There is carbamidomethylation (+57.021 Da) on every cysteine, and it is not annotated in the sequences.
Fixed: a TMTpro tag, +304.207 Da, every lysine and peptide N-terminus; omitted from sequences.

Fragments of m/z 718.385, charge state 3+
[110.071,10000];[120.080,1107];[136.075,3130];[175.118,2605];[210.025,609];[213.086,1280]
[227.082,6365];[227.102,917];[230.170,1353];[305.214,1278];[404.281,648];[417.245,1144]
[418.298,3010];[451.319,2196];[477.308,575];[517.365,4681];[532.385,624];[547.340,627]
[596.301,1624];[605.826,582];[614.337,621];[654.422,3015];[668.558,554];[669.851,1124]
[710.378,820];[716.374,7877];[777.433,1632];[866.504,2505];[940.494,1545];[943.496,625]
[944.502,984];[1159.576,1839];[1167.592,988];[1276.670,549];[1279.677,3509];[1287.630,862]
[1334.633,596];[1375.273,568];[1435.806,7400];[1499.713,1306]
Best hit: IVHPDQSEQVPAMIER (99%)
Elemental formula: C87[13C]7H154N24[15N]2O29S
Monoisotopic mass: 2152.1271 Da
Matched intensity: 54%
Bonds covered: 10 of 15
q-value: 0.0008
Neutral mass: 2152.133 Da
Specificity: one end was not made by the enzyme
Order not shown by the fragments: P4-D5, S7-E8, P11-M13, I14-E15
Peak annotations: 110.071 is Imm-H; 716.374 is y6; 517.365 is b2; 654.422 is b3; 418.298 is b1; 175.118 is y1; 866.504 is b5; 1159.576 is y10; 1499.713 is y13; 213.086 is PD internal; 305.214 is tag ion; 417.245 is y3; 669.851 is b9++; 1287.630 is y11; 710.378 is b10-H2O++; 943.496 is y8; 605.826 is b8++

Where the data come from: Digest: trypsin. Data acquired on Orbitrap Exploris 480. The peak lists were processed by MaxQuant, which moves fragments of known charge to their 1+ m/z.